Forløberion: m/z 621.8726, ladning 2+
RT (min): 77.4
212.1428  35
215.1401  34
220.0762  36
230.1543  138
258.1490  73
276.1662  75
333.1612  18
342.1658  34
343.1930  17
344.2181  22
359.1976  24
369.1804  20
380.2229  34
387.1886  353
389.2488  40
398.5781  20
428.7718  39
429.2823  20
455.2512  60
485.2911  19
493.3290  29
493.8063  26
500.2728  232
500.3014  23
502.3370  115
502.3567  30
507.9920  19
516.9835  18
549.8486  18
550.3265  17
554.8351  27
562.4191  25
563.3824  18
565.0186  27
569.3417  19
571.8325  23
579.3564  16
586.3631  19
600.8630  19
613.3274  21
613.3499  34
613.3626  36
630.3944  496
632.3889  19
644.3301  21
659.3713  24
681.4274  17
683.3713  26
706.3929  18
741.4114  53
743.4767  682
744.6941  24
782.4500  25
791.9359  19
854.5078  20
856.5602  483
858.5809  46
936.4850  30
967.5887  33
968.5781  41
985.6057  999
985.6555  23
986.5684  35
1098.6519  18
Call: [Carbamidomethyl]-SLEILQILTR [likely]
Matched peaks: 276.1662 = y2; 389.2488 = y3; 502.3370 = y4; 630.3944 = y5; 743.4767 = y6; 856.5602 = y7; 985.6057 = y8; 549.8486 = y9^2; 258.1490 = b2; 387.1886 = b3; 500.2728 = b4; 613.3499 = b5; 741.4114 = b6; 854.5078 = b7; 967.5887 = b8; 968.5781 = y8-NH3; 369.1804 = b3-H2O; 230.1543 = a2; 359.1976 = a3; 613.3626 = parent-NH3^2; 215.1401 = internal LT

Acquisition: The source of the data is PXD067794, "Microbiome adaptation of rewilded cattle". The sample was sourced from Bos taurus. Peptides were generated by digestion with trypsin. Acquisition was done on timsTOF Pro.